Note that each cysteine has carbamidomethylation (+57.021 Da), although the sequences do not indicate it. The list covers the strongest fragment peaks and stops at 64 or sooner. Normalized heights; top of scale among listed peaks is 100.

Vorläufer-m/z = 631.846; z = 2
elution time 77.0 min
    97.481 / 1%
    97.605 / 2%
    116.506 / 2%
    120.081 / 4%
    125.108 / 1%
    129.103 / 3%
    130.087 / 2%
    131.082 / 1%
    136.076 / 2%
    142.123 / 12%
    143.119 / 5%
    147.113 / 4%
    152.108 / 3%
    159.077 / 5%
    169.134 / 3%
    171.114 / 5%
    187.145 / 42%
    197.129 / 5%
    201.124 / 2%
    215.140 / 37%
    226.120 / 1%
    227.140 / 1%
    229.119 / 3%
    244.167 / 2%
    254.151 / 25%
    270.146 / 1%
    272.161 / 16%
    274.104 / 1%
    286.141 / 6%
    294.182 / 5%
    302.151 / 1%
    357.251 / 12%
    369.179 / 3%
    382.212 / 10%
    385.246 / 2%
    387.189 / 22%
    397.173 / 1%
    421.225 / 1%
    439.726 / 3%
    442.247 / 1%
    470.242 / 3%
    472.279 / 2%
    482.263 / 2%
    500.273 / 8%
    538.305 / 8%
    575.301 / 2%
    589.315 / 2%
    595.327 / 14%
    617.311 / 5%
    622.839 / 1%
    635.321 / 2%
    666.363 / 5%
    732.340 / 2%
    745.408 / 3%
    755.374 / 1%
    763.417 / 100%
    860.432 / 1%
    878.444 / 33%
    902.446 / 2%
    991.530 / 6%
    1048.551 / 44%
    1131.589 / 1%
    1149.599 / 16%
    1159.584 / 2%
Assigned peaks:
147.11 y1
294.18 y2
538.31 y4
595.33 y5
666.36 y6
763.42 y7
382.21 y7(2+)
878.44 y8
439.73 y8(2+)
991.53 y9
1048.55 y10
1149.60 y11
575.30 y11(2+)
215.14 b2
272.16 b3
385.25 b4
500.27 b5
129.10 y1-H2O
130.09 y1-NH3
860.43 y8-H2O
1131.59 y11-H2O
197.13 b2-H2O
254.15 b3-H2O
482.26 b5-H2O
187.15 a2
244.17 a3
357.25 a4
472.28 a5
622.84 precursor-H2O(2+)
131.08 internal-TG-CO
143.12 internal-GL-CO
159.08 internal-TG
171.11 internal-GL
201.12 internal-LD-CO
226.12 internal-PAG
229.12 internal-LD
286.14 internal-GLD
302.15 internal-GPF
387.19 internal-TGLD
470.24 internal-PAGPF
617.31 internal-PAGPFF
120.08 immonium F
Peptide call: ITGLDPAGPFFK (almost certain, 99%)
Modified residues: none; Calculated monoisotopic mass: 1261.6707 Da; Share of listed intensity explained: 91%; Bond coverage: 10 of 11; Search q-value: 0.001; Neutral mass: 1261.677 Da; Stretches of unproven order: P9-F10

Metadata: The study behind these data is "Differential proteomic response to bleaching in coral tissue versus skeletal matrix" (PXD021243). Conditions of this sample: organism: Montipora capitata; material: skeletal matrix; treatment: non-bleached. The digesting enzyme was trypsin. Mass spectrometer Q Exactive, fragmentation HCD.